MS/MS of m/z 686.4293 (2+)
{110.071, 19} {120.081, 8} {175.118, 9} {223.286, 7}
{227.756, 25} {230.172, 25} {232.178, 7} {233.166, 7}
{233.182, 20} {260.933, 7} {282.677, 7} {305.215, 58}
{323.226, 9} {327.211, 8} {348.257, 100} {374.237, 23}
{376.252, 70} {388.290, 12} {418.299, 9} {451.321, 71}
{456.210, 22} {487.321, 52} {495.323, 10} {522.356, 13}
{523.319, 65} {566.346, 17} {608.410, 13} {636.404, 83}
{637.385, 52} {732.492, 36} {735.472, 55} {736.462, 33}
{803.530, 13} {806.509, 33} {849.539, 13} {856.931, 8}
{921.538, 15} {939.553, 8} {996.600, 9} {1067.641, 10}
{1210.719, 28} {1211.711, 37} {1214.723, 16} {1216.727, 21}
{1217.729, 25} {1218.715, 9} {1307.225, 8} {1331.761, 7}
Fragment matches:
ion	m/z
y1	451.321
y2	566.346
y3	637.385
y4	736.462
y5	849.539
y6	996.600
b1	376.252
b2	523.319
b3	636.404
b4	735.472
b5	806.509
b6	921.538
a1	348.257
a2	495.323
a3	608.410
imm(F)	120.081
tag ion	305.215
Peptide: [TMTpro]-AFLVADK[TMTpro]
Conf.: high, 99%
PTMs: a TMTpro tag on the N-terminus and a TMTpro tag on K7; Molecular formula: C52[13C]14H108N10[15N]4O16; Calculated monoisotopic mass: 1370.8419 Da; Precursor error: +1.6 ppm; Explained intensity: 58%; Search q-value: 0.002; From protein: Endoplasmin (HSP90B1, P14625); Residues: 202-208; Precursor neutral mass: 1370.844 Da; Peptide ends: one end was not made by the enzyme

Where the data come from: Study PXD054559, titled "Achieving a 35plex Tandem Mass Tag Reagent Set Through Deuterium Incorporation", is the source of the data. Biological source: Homo sapiens. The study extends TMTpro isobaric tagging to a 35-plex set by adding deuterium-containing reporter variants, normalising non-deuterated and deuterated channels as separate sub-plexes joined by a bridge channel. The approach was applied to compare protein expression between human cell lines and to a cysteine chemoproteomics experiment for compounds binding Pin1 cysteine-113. Conditions of this sample: material: cells. The protein sample was treated with trypsin for digestion. For these spectra the fragmentation method was HCD.